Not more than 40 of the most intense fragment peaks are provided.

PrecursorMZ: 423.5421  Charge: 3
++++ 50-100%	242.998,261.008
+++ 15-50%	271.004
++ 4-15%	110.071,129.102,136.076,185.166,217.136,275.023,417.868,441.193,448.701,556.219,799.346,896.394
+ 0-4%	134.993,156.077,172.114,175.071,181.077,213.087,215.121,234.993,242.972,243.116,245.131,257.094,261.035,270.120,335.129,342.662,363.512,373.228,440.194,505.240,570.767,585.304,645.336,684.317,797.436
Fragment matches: y3 441.193, y4 556.219, y5 684.317, y5^2 342.662, y6 799.346, y7 896.394, y7^2 448.701, y8^2 505.240, y9^2 570.767, b3 373.228, b5 585.304, y7-NH3^2 440.194, b2-NH3 243.116, p-NH3^3 417.868, imm(Y) 136.076
Suggested sequence: KMLPDKDCRY (very high, 99%)
Share of listed intensity explained: 18%
Cleavages seen: 7 of 9
Source protein: Cofilin-1 (CFL1, P23528)
Residues the ladder does not order: C8-Y10

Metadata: Species in the dataset: Escherichia coli and Homo sapiens. Conditions of this sample: strain: A549; material: cells. The peptides were measured without protease digestion. Instrument: Orbitrap Exploris 480 (fragmentation by HCD).